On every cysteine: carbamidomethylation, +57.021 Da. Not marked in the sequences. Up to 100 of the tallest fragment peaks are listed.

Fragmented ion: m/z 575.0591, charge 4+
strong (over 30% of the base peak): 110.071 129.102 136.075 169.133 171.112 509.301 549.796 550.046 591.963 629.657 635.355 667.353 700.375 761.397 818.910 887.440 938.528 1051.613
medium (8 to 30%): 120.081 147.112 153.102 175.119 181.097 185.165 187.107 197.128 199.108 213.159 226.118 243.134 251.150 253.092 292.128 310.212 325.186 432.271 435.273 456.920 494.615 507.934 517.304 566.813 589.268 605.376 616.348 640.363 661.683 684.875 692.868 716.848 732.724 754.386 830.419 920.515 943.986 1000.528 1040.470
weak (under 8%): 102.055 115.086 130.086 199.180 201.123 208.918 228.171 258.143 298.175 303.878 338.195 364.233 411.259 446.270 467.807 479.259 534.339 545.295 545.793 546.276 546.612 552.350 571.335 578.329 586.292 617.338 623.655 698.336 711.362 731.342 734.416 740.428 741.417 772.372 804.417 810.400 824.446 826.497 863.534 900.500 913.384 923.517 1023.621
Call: TPVLLHDHDERLHEAVFLR
ID confidence: 0.99
Elemental formula: C103H161N31O29
Calculated mass: 2296.2076 Da
Cleavages seen: 14 of 18
Taxon: Homo sapiens
Neutral mass: 2296.207 Da
Residues whose order the peaks leave open: E10-H13, F17-L18
Peak annotations: 175.119: y1 +R, 435.273: y3 +FL, 534.339: y4 +V, 605.376: y5 +A, 734.416: y6 +E, 635.355: y10++, 692.868: y11++ +D, 761.397: y12++ +H, 507.934: y12+++, 818.910: y13++ +D, 546.276: y13+++, 887.440: y14++ +H, 591.963: y14+++, 943.986: y15++ +L, 629.657: y15+++, 1000.528: y16++ +L, 667.353: y16+++, 700.375: y17+++ +V, 732.724: y18+++ +P, 549.796: y18++++, 199.108: b2 +TP, 298.175: b3 +V, 411.259: b4 +L, 810.400: y13-NH3++, 181.097: b2-H2O, 171.112: a2, 169.133: PV-CO internal, 185.165: VL-CO internal, 197.128: PV internal, 213.159: VL internal, 251.150: LH internal, 253.092: HD internal, 310.212: PVL internal, 364.233: LLH internal, 479.259: LLHD internal, 102.055: imm E, 110.071: imm H, 120.081: imm F, 546.612: y13+++ M+1, 550.046: y18++++ M+1

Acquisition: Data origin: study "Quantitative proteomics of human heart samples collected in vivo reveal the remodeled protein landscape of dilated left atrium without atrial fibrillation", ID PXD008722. The specimen is from Homo sapiens. Sample conditions: material: right atrium biopsy; clinical group: mitral valve regurgitation; fraction: 8. Digestion protease: trypsin. Run on Q Exactive, fragmented with HCD.